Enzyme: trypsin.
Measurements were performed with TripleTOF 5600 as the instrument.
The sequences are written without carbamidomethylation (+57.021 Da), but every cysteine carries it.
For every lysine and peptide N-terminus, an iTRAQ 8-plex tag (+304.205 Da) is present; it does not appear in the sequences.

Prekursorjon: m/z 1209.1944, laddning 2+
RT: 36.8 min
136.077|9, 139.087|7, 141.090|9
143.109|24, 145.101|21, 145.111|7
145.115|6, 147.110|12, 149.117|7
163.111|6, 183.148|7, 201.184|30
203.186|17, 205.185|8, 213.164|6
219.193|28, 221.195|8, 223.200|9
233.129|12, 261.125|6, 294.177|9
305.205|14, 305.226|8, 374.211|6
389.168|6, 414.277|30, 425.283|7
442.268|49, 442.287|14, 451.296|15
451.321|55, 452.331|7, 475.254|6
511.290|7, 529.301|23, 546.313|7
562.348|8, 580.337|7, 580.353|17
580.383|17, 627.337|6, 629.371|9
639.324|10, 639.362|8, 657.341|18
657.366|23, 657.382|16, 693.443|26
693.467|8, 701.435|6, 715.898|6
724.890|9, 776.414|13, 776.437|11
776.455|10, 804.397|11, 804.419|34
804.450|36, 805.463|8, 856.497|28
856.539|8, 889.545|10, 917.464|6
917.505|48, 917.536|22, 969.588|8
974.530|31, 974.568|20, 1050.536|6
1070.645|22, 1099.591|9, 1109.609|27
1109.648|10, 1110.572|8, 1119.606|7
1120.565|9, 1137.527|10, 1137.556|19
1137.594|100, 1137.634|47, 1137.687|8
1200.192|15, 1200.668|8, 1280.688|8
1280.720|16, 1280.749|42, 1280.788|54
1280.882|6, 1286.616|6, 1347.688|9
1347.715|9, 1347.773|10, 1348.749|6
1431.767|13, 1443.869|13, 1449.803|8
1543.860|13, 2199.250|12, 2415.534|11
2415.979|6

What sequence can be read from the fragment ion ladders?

The precursor's neutral mass is 2416.374 Da, given m/z 1209.1944 and charge 2+.

y fragments, read from the C-terminus, starting with one water and one proton (19.018):
y1 451.321: +432.303 = K(+304.21)
y2 580.353: +129.032 = E
y3 693.443: +113.090 = L/I
y4 856.497: +163.054 = Y
y5 969.588: +113.091 = L/I
y6 1070.645: +101.057 = T
y8 1280.788: +210.143 = maybe L/I + P; order not shown
y9 1443.869: +163.081 = Y
Spacing between the final y ion and MH+: 973.51 = a stretch of undetermined residues

The b series goes from the N-terminus, and its starting value is a proton (1.007):
b1 442.268: +441.261 = H with the terminal +304.21
b2 529.301: +87.033 = S
b3 657.366: +128.065 = Q
b4 804.419: +147.053 = F
b5 917.505: +113.086 = L/I
b6 974.530: +57.025 = G
b7 1137.594: +163.064 = Y
b9 1347.715: +210.121 = maybe L/I + P; order not shown

Putting the steps together: HSQFLGY[210.121 Da]TLYLEK. This is not a full sequence. I and L are not distinguished.

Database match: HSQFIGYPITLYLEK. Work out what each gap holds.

210.121 = PI (calculated 210.137)
Peptide mass: 2416.362 Da (calculated).

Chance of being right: 99%
Labelled peaks:
451.321  y1
580.353  y2
693.443  y3
856.497  y4
969.588  y5
1070.645  y6
1280.788  y8
1443.869  y9
442.268  b1
529.301  b2
657.366  b3
804.419  b4
917.505  b5
974.530  b6
1137.594  b7
1347.715  b9
724.890  b10++
562.348  y2-H2O
511.290  b2-H2O
639.362  b3-H2O
1119.606  b7-H2O
1120.565  b7-NH3
1431.767  b10-NH3
715.898  b10-H2O++
1543.860  b11-H2O
414.277  a1
629.371  a3
1200.192  precursor-H2O++
1200.668  precursor-NH3++
475.254  internal YPIT
136.077  imm. Y